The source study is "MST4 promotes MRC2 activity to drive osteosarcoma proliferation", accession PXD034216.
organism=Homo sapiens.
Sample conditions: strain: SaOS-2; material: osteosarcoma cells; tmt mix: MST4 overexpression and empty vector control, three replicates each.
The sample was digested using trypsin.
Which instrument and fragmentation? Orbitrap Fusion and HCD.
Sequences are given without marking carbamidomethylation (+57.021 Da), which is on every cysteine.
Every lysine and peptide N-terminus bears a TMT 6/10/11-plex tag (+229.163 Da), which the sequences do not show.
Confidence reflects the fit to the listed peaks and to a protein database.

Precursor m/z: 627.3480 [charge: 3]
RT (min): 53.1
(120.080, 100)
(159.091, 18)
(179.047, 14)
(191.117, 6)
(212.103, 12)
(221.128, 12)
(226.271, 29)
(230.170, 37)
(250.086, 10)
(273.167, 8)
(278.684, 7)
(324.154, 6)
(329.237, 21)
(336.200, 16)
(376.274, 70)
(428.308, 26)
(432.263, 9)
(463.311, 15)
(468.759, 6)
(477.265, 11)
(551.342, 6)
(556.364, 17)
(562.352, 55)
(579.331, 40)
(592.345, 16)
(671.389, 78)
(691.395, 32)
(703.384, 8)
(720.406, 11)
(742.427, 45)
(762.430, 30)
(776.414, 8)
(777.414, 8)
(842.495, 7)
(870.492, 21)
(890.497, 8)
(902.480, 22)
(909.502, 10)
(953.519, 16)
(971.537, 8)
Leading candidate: VVQDAQTFAEWK 99%
PTMs: only the fixed ones
Formula: C81[13C]8H136N18[15N]2O24
Calculated monoisotopic mass: 1879.0245 Da
Precursor error: -1.3 ppm
Protein match: Alpha-N-acetylgalactosaminidase (NAGA, P17050)
Location: 138-149
Taxon: Homo sapiens
Precursor neutral mass: 1879.022 Da
Stretches of unproven order: none
Assignments: 120.08 immonium F, 159.09 immonium W, 230.17 cleaved tag, 273.17 y2-NH3²⁺, 329.24 b1, 376.27 y1, 428.31 b2, 556.36 b3, 562.35 y2, 671.39 b4, 691.40 y3, 742.43 b5, 762.43 y4, 842.50 a6, 870.49 b6, 909.50 y5, 953.52 b7-H2O, 971.54 b7